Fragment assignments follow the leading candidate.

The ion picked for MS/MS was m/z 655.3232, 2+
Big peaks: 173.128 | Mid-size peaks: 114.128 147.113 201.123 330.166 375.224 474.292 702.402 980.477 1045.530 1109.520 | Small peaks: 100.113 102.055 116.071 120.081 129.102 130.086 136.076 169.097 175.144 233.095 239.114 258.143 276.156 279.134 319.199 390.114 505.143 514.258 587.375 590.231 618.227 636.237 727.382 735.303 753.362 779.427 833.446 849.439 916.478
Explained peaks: immonium E at 102.055, y1-H2O+ at 129.102, y1-NH3+ at 130.086, y1+ at 147.113, a2+ at 173.128, b2+ at 201.123, y2-H2O+ at 258.143, y2+ at 276.156, b3+ at 330.166, y3+ at 375.224, y4+ at 474.292, y5+ at 587.375, b5-H2O+ at 590.231, y6+ at 702.402, y7+ at 849.439, y8-CH4SO+ at 916.478, y8+ at 980.477, y9-CH4SO+ at 1045.530, y9+ at 1109.520
Putative peptide: SIEMM(ox)DIVVEK
Chance of being right: 65%
Close rivals: SIEM(ox)MDIVVEK, probability 30%
The site of the modification is ambiguous.
Protein match: Potassium voltage-gated channel subfamily B member 1 (Kcnb1, Q03717)
Species: Mus musculus

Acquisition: Origin (species): Mus musculus. Experimental condition: material: brain. The digest was prepared with trypsin. Mass spectrometer: Q Exactive.